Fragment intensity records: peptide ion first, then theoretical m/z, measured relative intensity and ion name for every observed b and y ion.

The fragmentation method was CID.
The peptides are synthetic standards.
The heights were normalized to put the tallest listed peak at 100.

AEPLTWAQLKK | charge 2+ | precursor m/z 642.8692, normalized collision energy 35
201.087	1	b2
275.208	1	y2
294.197	1	y5 2+
298.140	1	b3
387.237	1	y6 2+
388.292	1	y3
411.224	1	b4
437.761	1	y7 2+
494.303	2	y8 2+
512.271	2	b5
516.350	2	y4
542.829	100	y9 2+
569.816	2	b10 2+
587.388	4	y5
607.351	2	y10 2+
698.351	1	b6
769.388	1	b7
773.467	7	y6
874.515	11	y7
897.446	1	b8
987.599	2	y8
1010.531	3	b9
1084.651	10	y9
1138.625	1	b10
1213.694	1	y10

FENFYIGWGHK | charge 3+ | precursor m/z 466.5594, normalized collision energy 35
147.113	3	y1
171.100	2	y3 2+
264.140	3	y4 2+
277.118	25	b2
284.172	3	y2
292.651	12	y5 2+
341.193	9	y3
349.193	10	y6 2+
391.161	8	b3
430.724	12	y7 2+
504.259	9	y8 2+
527.273	10	y4
538.230	14	b4
561.280	100	y9 2+
584.294	54	y5
625.801	56	y10 2+
697.378	12	y6
701.293	25	b5
814.377	2	b6
860.441	8	y7
871.398	2	b7
1007.510	1	y8
1057.478	1	b8

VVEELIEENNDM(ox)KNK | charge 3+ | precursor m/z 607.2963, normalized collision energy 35
195.129	2	y3 2+
199.144	44	b2
261.156	3	y2
326.160	4	y5 2+
328.187	9	b3
383.182	3	y6 2+
389.251	4	y3
440.203	9	y7 2+
457.229	10	b4
504.724	5	y8 2+
536.286	6	y4
569.246	39	y9 2+
570.313	25	b5
625.788	46	y10 2+
651.313	1	y5
682.330	48	y11 2+
683.397	20	b6
746.851	100	y12 2+
765.356	4	y6
780.367	5	b13 2+
812.440	86	b7
860.907	62	y14 2+
941.483	2	b8
1137.484	3	y9

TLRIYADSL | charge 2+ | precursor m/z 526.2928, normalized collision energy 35
215.139	6	b2
219.134	24	y2
324.197	1	b5 2+
334.161	9	y3
359.716	1	b6 2+
371.240	17	b3
405.198	15	y4
417.229	5	b7 2+
419.227	1	y7 2+
460.745	100	b8 2+
475.769	1	y8 2+
484.324	15	b4
568.261	9	y5
647.388	46	b5
681.345	10	y6
718.425	38	b6
833.452	52	b7
837.446	12	y7
920.484	38	b8
950.531	1	y8

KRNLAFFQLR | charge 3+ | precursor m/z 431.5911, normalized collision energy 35
143.105	1	b2 2+
144.605	1	y2 2+
175.119	6	y1
200.127	4	b3 2+
208.634	1	y3 2+
256.669	3	b4 2+
282.169	18	y4 2+
285.203	1	b2
288.203	20	y2
292.187	28	b5 2+
355.703	32	y5 2+
365.722	39	b6 2+
391.221	1	y6 2+
399.246	9	b3
416.262	73	y3
439.256	6	b7 2+
447.763	1	y7 2+
503.285	6	b8 2+
504.785	1	y8 2+
512.330	6	b4
559.827	5	b9 2+
563.330	100	y4
582.835	4	y9 2+
583.367	30	b5
710.398	77	y5
730.436	12	b6
781.436	5	y6
877.504	1	b7
894.520	1	y7
1005.563	1	b8
1008.562	1	y8

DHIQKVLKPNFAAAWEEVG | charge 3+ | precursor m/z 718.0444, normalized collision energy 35
253.093	1	b2
304.150	1	y3
361.203	1	b6 2+
366.177	1	b3
433.193	1	y4
494.236	1	b4
530.319	1	b9 2+
587.341	4	b10 2+
619.272	3	y5
622.331	3	b5
690.309	9	y6
696.393	4	b12 2+
721.399	1	b6
731.912	3	b13 2+
761.346	1	y7
767.430	10	b14 2+
832.384	1	y8
834.483	2	b7
860.470	16	b15 2+
924.991	19	b16 2+
950.520	1	y17 2+
962.578	2	b8
979.452	1	y9
989.513	100	b17 2+
1059.631	1	b9
1093.495	1	y10
1173.674	1	b10
1190.548	1	y11
1318.643	1	y12
1320.742	1	b11
1391.779	1	b12
1462.817	1	b13
1533.854	1	b14

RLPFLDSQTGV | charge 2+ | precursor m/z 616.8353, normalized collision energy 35
175.108	1	y2
270.192	19	b2
276.155	17	y3
314.202	1	b5 2+
367.245	2	b3
404.214	3	y4
415.232	3	b7 2+
479.261	4	b8 2+
491.246	14	y5
514.314	18	b4
529.785	70	b9 2+
558.296	100	b10 2+
606.273	11	y6
627.398	26	b5
719.357	10	y7
742.425	19	b6
829.457	6	b7
866.425	2	y8
957.515	40	b8
963.478	26	y9
1058.563	19	b9
1115.584	10	b10

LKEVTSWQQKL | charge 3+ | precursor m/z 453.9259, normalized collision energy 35
132.102	2	y1
186.118	1	b3 2+
194.631	1	y3 2+
235.652	1	b4 2+
242.186	5	b2
258.661	4	y4 2+
260.197	5	y2
286.176	6	b5 2+
329.692	4	b6 2+
351.700	25	y5 2+
371.229	8	b3
388.255	21	y3
395.216	18	y6 2+
422.732	19	b7 2+
445.740	9	y7 2+
470.297	12	b4
486.761	17	b8 2+
495.274	2	y8 2+
516.314	33	y4
550.790	9	b9 2+
559.796	4	y9 2+
571.345	12	b5
614.838	100	b10 2+
623.843	12	y10 2+
658.377	13	b6
702.393	8	y5
789.425	5	y6
844.456	5	b7
890.473	1	y7
972.515	1	b8
989.541	1	y8
1100.573	2	b9
1118.584	1	y9

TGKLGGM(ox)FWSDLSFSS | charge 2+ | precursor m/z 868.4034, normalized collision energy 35
287.171	8	b3
340.150	9	y3
400.255	14	b4
404.705	2	b8 2+
427.182	10	y4
457.277	11	b5
514.298	7	b6
540.266	19	y5
541.260	6	b10 2+
598.774	10	b11 2+
655.293	17	y6
655.316	17	b12 2+
661.334	22	b7
698.832	22	b13 2+
742.325	44	y7
772.366	70	b14 2+
789.369	22	y14 2+
808.402	100	b8
815.882	89	b15 2+
928.405	28	y8
994.482	60	b9
1075.473	18	y9
1081.514	23	b10
1196.541	39	b11
1222.509	7	y10
1279.530	13	y11
1309.625	66	b12
1336.551	12	y12
1396.657	41	b13
1449.635	13	y13
1543.725	5	b14
1634.752	1	y15